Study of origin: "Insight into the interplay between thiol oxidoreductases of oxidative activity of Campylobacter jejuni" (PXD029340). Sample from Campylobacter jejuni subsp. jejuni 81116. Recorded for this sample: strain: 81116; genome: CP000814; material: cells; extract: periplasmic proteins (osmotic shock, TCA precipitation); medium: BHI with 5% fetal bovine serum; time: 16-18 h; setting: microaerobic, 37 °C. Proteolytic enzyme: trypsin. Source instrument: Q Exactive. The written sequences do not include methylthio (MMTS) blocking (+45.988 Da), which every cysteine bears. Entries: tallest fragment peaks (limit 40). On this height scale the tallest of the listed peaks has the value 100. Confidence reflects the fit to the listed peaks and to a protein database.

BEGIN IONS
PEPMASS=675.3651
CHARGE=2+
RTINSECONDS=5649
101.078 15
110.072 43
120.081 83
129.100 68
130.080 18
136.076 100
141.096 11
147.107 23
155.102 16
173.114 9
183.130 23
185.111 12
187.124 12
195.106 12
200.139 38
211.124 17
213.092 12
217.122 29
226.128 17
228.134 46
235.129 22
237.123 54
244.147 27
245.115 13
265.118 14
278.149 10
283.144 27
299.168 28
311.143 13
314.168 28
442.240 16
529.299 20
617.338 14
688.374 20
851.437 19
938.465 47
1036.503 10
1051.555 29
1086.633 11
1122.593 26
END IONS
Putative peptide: NLALSYASAIGGGR - probable, 90%
Modifications: none
Chemical formula: C58H96N18O19
Precursor mass error: +4.2 ppm
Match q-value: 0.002
Protein match: Ketol-acid reductoisomerase (NADP(+)) (ilvC, A8FL53)
Taxon: Campylobacter jejuni
Residues whose order the peaks leave open: N1-L2, S8-R14
Assignments:
- imm. Y, 136.076
- a2, 200.139
- b2, 228.134
- b3, 299.168
- y5-NH3, 442.240
- y7, 617.338
- y8, 688.374
- y9, 851.437
- y10, 938.465
- y11, 1051.555
- y12, 1122.593